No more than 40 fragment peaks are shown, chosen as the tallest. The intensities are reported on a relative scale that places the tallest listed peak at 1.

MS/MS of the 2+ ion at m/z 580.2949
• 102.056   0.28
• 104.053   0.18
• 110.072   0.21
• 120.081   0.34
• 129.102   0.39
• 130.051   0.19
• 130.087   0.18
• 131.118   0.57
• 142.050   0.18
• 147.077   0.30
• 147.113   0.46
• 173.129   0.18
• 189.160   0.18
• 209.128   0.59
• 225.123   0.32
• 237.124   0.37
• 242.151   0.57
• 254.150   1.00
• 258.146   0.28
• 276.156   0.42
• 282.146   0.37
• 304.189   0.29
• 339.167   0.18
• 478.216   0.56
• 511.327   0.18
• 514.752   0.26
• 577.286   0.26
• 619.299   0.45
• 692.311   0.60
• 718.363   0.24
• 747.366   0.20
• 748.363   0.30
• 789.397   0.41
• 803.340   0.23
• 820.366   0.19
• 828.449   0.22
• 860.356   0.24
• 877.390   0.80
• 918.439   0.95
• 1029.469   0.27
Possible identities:
1. LQEAVDEVEK - 0.99
Chemical formula: C49H82N12O20
Theoretical neutral mass: 1158.5768 Da
Precursor error: -1.4 ppm
Matched intensity: 38%
From protein: CAP-Gly domain containing linker protein 2 (CLIP2, A0A8V1ALZ1)
Neutral mass: 1158.575 Da
Matched peaks:
Imm-E	102.056
y(1)-H2O	129.102
y(1)-NH3	130.087
y(1)	147.113
b(2)-NH3	225.123
b(2)	242.151
y(2)-H2O	258.146
y(2)	276.156
y(9)-H2O 2+	514.752
y(5)	619.299
y(6)	718.363
y(7)	789.397
y(8)	918.439
y(9)-NH3	1029.469

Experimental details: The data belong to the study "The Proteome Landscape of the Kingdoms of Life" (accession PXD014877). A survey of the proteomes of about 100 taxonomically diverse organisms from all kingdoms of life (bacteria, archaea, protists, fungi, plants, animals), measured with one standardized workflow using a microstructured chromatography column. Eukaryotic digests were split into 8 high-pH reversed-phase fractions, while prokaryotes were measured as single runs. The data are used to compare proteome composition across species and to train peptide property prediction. Conditions of this sample: organism: Gallus gallus; fraction: high-pH fraction 7. For digestion, trypsin was used. Tandem mass spectra were obtained on Q Exactive by means of HCD fragmentation.